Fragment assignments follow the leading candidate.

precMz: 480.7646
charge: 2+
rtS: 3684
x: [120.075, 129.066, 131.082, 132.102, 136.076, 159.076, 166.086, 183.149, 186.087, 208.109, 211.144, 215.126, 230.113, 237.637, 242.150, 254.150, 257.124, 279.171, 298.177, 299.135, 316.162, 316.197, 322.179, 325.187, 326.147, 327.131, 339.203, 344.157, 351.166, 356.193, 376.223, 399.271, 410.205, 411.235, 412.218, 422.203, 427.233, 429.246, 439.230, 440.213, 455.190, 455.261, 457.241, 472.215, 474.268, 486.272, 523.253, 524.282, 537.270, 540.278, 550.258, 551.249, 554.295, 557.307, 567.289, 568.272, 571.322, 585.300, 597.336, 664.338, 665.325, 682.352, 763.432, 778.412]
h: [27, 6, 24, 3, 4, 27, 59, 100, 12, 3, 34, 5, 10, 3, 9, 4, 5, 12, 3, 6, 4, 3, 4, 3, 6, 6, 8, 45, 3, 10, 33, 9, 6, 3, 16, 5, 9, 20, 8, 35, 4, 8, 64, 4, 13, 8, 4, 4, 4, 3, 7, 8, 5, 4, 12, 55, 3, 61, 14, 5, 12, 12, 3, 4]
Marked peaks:
  166.086 y1 +F
  279.171 y2 +I
  376.223 y3 +P
  159.076 b2 +SA
  230.113 b3 +A
  344.157 b4 +N
  457.241 b5 +I
  585.300 b6 +Q
  682.352 b7 +P
  486.272 y4-H2O
  326.147 b4-H2O
  327.131 b4-NH3
  439.230 b5-H2O
  440.213 b5-NH3
  567.289 b6-H2O
  568.272 b6-NH3
  664.338 b7-H2O
  665.325 b7-NH3
  778.412 b8-NH3
  131.082 a2
  316.162 a4
  429.246 a5
  557.307 a6
  183.149 internal PI-CO
  186.087 internal AN
  211.144 internal PI
  242.150 internal IQ
  257.124 internal AAN
  339.203 internal IQP
  356.193 internal NIQ
  427.233 internal ANIQ
Best candidate: SAANIQPIF
Probability: 0.99
Elemental formula: C44H69N11O13
Monoisotopic mass: 959.5076 Da
Explained intensity: 78%
Protein: Integrin beta-7 (ITGB7, P26010)
Taxon: Homo sapiens
Neutral mass: 959.515 Da

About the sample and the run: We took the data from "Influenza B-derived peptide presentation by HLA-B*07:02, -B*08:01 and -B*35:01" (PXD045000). Sample: Homo sapiens. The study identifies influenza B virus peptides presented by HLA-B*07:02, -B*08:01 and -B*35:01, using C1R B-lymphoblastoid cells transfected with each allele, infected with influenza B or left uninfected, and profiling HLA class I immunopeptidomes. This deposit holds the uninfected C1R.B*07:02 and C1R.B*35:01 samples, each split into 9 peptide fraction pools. Recorded for this sample: strain: C1R.B*35:01; material: B-lymphoblastoid cells; genotype: transfected with HLA-B*35:01; treatment: uninfected; extract: HLA class I peptides immunopurified with W6/32 antibody; fraction: pool 2. The peptides went into the measurement without being digested by a protease. The measurements were made on Q Exactive.